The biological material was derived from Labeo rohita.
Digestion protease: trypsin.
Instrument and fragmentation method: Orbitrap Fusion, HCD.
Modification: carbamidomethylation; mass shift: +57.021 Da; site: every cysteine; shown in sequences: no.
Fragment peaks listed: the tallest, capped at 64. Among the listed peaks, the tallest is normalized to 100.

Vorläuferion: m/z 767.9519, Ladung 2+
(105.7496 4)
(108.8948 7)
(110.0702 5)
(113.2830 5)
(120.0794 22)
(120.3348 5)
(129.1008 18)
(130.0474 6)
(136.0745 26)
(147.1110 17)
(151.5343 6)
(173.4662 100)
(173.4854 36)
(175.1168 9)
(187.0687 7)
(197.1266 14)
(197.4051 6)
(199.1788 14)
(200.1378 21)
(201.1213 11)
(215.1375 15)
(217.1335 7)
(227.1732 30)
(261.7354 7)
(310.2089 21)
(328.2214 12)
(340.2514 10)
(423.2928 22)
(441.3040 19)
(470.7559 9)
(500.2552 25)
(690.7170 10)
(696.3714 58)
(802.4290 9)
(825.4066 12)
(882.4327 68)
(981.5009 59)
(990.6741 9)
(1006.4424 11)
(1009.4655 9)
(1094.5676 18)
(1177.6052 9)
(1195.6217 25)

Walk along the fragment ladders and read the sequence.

Converting the precursor at m/z 767.9519 (2+) to neutral mass gives 1533.889 Da.

y series read C-terminus first; origin at water plus a proton (19.018):
y1 175.1168: +156.0990 = R
y(n) 500.2552: +325.1384 = a gap (residues unknown)
y(n) 696.3714: +196.1162 = a gap (could be P + V, in either order)
y(n) 825.4066: +129.0352 = E
y(n) 882.4327: +57.0261 = G
y(n) 981.5009: +99.0682 = V
y(n) 1195.6217: +214.1208 = a gap (could be L/I + T, in either order)
MH+ - last y ion: 339.27 = a gap (residues unknown)

b series read N-terminus first; origin at a proton (1.007):
b2 227.1732: +226.1659 = a gap consistent with L/I + L/I
b3 340.2514: +113.0782 = L/I
b4 441.3040: +101.0526 = T

Between the cleavages of b 441.3040 and y 981.5009, by the precursor mass: 113.10 = L/I

Putting the steps together: [226.1659]LTLVGE[196.1162][325.1384]R. This is not a full sequence. Read L as L or I.

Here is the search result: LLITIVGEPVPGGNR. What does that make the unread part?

- LL: calculated 226.168, observed 226.1659
- PV: calculated 196.121, observed 196.1162
- PGGN: calculated 325.139, observed 325.1384
Total: 1533.888 Da calculated, 1533.889 Da from the precursor.

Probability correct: 0.99
Fragment annotation: 175.1168 -> y1 | 500.2552 -> y5 | 696.3714 -> y7 | 825.4066 -> y8 | 882.4327 -> y9 | 981.5009 -> y10 | 1195.6217 -> y12 | 227.1732 -> b2 | 340.2514 -> b3 | 441.3040 -> b4 | 423.2928 -> b4-H2O | 199.1788 -> a2 | 187.0687 -> internal-GE | 197.1266 -> internal-PV | 215.1375 -> internal-IT | 310.2089 -> internal-LIT-H2O | 328.2214 -> internal-LIT